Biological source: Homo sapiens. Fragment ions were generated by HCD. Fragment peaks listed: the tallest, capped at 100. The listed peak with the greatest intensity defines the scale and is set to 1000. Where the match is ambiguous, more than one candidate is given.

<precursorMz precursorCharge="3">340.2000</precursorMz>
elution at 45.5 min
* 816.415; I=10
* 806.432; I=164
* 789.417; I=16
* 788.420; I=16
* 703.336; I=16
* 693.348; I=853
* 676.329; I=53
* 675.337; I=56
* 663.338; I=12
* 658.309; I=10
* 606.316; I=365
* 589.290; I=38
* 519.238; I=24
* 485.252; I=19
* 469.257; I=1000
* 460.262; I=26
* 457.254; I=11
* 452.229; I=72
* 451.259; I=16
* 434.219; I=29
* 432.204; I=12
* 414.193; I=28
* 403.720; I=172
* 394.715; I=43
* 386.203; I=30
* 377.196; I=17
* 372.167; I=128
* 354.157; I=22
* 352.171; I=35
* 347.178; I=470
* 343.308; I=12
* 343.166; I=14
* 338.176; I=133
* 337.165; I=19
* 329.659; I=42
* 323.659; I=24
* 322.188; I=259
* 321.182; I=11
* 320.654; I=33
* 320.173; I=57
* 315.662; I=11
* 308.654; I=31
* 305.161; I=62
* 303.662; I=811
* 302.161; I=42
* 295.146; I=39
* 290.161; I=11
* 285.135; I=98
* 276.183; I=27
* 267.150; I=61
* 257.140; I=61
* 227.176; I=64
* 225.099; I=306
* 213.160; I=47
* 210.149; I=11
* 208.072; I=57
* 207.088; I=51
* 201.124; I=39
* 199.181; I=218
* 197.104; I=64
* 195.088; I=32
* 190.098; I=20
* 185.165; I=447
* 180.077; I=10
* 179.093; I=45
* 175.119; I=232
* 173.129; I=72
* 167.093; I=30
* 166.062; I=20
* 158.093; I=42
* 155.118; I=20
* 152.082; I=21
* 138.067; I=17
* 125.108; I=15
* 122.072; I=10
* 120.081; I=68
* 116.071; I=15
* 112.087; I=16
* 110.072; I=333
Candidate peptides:
#1 VILSHFFR [99%]
Calculated monoisotopic mass: 1017.5760 Da
Protein match: STE20-related kinase adapter protein beta (STRADB, Q9C0K7)
Protein positions: 108-115
Protein's organism: Homo sapiens
Stretches of unproven order: none
Peak assignments: {"y3": 469.257, "y5": 693.348, "y4 2+": 303.662, "y5 2+": 347.178, "a2": 185.165, "y4": 606.316, "imm. H": 110.072, "int. SH": 225.099, "y2": 322.188, "y1": 175.119, "int. IL-CO": 199.181, "y6 2+": 403.720, "y6": 806.432, "y5-H2O 2+": 338.176, "int. SHF": 372.167, "int. HF": 285.135, "int. LS-CO": 173.129, "y3-NH3": 452.229, "imm. F": 120.081, "int. IL": 227.176, "int. SH-CO": 197.104, "y2-NH3": 305.161, "int. HF-CO": 257.140, "y5-H2O": 675.337, "int. SH-H2O": 207.088, "b2": 213.160, "y6-H2O 2+": 394.715, "y1-NH3": 158.093, "y4-NH3 2+": 295.146, "int. LS": 201.124, "y4-NH3": 589.290, "y7 2+": 460.262, "int. SHFF": 519.238, "int. SHF-H2O": 354.157, "int. LSHF": 485.252, "y7-H2O 2+": 451.259, "imm. R-NH3": 112.087, "y6-H2O": 788.420, "int. HFF": 432.204}